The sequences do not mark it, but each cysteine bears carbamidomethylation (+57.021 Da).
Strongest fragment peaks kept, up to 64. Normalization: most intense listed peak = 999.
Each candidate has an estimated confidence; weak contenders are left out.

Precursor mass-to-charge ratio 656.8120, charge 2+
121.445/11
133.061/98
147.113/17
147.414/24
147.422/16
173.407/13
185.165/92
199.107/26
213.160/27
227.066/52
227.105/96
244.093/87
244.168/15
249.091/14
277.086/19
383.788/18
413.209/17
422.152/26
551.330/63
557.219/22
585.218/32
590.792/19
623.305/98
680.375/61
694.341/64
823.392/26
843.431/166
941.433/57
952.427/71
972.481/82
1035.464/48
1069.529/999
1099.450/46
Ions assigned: 147.113 = y_1 +K, 551.330 = y_4 +TFR, 680.375 = y_5 +E, 843.431 = y_6 +Y, 972.481 = y_7 +E, 1069.529 = y_8 +P, 244.093 = b_2 +DQ, 590.792 = y_9-NH3++, 227.066 = b_2-NH3, 199.107 = internal PE-CO, 227.105 = internal PE
Likeliest peptide: DQPEYETFRK
Match confidence: 99%
Runners-up: nothing close
Molecular formula: C58H85N15O20
Monoisotopic mass: 1311.6095 Da
Error: -0.1 ppm
Bond coverage: 6 of 9
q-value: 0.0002
From protein: Endoplasmic reticulum resident protein 44 isoform X2 (LOC113504396, A0A7E5WP10)
Order taken from the database: D1-Q2, T7-R9

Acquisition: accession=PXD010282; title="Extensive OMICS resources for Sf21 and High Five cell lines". Species listed for the study: Spodoptera frugiperda and Trichoplusia ni. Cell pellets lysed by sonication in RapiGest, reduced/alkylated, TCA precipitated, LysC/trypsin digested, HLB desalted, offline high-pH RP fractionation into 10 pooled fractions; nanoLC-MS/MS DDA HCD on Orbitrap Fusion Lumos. Conditions of this sample: strain: High Five; material: cells; extract: tryptic peptides, high pH reversed-phase prefractionated; method: MaxQuant Andromeda peak list, HCD FTMS. The digesting enzyme was trypsin. Processing: isotope clusters collapsed and converted to charge 1; other peaks left as measured.